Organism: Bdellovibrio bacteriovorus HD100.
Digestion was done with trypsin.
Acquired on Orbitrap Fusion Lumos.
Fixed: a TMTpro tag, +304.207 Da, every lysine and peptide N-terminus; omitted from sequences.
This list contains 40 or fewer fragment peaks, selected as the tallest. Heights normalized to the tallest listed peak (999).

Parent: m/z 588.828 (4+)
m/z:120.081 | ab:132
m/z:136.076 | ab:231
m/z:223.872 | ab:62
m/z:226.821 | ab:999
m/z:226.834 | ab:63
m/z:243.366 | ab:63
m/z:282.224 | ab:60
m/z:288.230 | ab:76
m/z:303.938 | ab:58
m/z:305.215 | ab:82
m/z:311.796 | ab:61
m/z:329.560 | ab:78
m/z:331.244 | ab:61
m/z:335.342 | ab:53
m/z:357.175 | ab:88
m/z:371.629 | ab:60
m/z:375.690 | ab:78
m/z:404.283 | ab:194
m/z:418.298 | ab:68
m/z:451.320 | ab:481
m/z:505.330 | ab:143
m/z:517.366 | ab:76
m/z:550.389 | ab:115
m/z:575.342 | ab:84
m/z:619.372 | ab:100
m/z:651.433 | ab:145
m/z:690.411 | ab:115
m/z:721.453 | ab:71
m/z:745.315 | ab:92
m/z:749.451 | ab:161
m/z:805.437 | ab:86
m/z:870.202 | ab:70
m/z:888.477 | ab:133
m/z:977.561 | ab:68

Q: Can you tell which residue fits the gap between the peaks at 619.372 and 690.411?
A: A difference of 71.039 is observed; it matches alanine (A), residue mass 71.037.

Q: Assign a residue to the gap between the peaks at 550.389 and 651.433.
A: Peak-to-peak difference 101.044; matches threonine (T), residue mass 101.048.

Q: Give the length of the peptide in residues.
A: Residues: 16.

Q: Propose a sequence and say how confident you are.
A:
1. VGGTADTIEQVYYTVK - very strong

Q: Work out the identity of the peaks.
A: [(136.076, "immonium Y"), (305.215, "cleaved tag"), (357.175, "EQV internal"), (404.283, "b1"), (451.320, "y1"), (550.389, "y2"), (619.372, "b4"), (651.433, "y3"), (690.411, "b5"), (805.437, "b6"), (888.477, "b7-H2O"), (977.561, "y5")]

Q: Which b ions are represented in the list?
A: b1, b4, b5 and b6.

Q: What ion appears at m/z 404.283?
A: The peak at m/z 404.283 is assigned to b1, which represents the first residue (V), charge 1+.

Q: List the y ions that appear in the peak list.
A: y1, y2, y3 and y5.

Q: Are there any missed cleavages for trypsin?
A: Missed sites: 0.